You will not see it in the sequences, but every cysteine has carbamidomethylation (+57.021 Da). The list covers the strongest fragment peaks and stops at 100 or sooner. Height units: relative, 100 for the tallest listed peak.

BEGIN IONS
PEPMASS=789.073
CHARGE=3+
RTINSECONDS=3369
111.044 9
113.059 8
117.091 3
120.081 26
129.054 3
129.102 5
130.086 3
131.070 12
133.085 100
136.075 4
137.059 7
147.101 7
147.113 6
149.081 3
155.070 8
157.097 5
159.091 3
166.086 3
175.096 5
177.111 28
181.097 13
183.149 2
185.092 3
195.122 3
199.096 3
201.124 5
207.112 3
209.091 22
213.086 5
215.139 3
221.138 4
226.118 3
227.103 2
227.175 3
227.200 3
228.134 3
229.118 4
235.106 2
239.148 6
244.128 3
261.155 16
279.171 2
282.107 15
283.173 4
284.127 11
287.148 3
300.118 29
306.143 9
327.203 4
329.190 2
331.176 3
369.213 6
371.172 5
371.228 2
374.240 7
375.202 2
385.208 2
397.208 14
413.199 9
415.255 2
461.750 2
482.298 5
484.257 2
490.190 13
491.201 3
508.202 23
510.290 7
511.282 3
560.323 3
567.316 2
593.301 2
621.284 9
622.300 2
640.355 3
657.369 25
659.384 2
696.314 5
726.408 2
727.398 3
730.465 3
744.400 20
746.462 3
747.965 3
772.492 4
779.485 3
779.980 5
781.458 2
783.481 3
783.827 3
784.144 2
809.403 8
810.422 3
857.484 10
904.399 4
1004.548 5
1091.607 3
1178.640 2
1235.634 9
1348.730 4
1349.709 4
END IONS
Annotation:
m/z 147.113: y1 +K
m/z 261.155: y2 +N
m/z 374.240: y3 +I
m/z 560.323: y4 +W
m/z 657.369: y5 +P
m/z 329.190: y5^2
m/z 744.400: y6 +S
m/z 857.484: y7 +L
m/z 1004.548: y8 +F
m/z 1235.634: y11 +GSS
m/z 1348.730: y12 +L
m/z 209.091: b2 +[Gln->pyro-Glu]-QP
m/z 306.143: b3 +P
m/z 508.202: b5 +SD
m/z 621.284: b6 +L
m/z 904.399: b9 +PDA
m/z 129.102: y1-H2O
m/z 130.086: y1-NH3
m/z 244.128: y2-NH3
m/z 490.190: b5-H2O
m/z 181.097: a2
m/z 282.107: int PSD-H2O
m/z 300.118: int PSD
m/z 371.172: int SPW
m/z 371.228: int ILGS
m/z 397.208: int LPDA
m/z 413.199: int PSDL
m/z 484.257: int LSPW
m/z 510.290: int PDAIL
m/z 120.081: imm F
m/z 159.091: imm W
First choice: [Gln->pyro-Glu]-QPPSDLPDAILGSSFLSPWINK
Probability correct: 0.99
Elemental formula: C110H165N25O33 | Calculated monoisotopic mass: 2364.2002 Da | Intensity explained: 45% | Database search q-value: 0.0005 | Precursor neutral mass: 2364.197 Da

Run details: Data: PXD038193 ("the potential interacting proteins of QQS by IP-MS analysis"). Sample source (organism): Arabidopsis thaliana. Experimental condition: material: anthers; time: flower stage 12-15; genotype: QQS overexpression (35S:QQS-Flag); extract: anti-FLAG immunoprecipitation. Protease used: trypsin. MS2 spectra: HCD, acquired on LTQ.